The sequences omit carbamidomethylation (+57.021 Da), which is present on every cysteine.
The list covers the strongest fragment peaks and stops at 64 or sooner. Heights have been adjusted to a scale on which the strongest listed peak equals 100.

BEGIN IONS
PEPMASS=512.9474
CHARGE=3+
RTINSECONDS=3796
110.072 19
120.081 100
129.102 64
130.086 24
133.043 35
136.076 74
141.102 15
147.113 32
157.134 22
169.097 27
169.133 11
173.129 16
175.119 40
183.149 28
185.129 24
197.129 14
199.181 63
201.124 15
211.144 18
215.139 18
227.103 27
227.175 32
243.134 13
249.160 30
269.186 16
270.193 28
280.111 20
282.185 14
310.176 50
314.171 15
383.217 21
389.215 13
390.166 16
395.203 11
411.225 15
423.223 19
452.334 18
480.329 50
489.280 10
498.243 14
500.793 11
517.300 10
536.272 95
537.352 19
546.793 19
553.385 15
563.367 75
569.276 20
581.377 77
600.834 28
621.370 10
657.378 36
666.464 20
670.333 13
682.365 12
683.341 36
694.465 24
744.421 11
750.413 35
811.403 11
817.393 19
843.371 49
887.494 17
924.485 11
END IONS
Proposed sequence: RIPLTICFPEYK [confident]
Modifications: only the fixed ones
Theoretical neutral mass: 1535.8170 Da
Precursor mass error: +2.2 ppm
Backbone bonds with an ion: 8 of 11
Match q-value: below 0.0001
Residues whose order the peaks leave open: R1-I2, P3-L4, P9-E10
Peak labels:
  120.081 immonium F
  129.102 y(1)-H2O
  130.086 y(1)-NH3
  133.043 immonium C(cam)
  136.076 immonium Y
  147.113 y(1)
  175.119 b(3)-H2O 2+
  183.149 int IP-CO
  197.129 int LT-H2O
  211.144 int IP
  215.139 int LT
  227.103 int PE
  270.193 b(2)
  282.185 b(5)-H2O 2+
  310.176 y(2)
  390.166 int PEY
  452.334 a(4)
  480.329 b(4)
  536.272 y(4)
  553.385 a(5)
  563.367 b(5)-H2O
  581.377 b(5)
  666.464 a(6)
  683.341 y(5)
  694.465 b(6)
  843.371 y(6)

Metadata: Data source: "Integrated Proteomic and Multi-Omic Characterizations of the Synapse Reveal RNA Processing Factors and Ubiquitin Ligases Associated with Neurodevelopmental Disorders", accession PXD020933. Species in the dataset: Homo sapiens and Mus musculus. The sample: strain: hiPSC-derived induced neurons; material: induced neurons; time: 3 weeks; extract: postsynaptic density fraction. Digest: trypsin. Data were collected with HCD fragmentation on Q Exactive.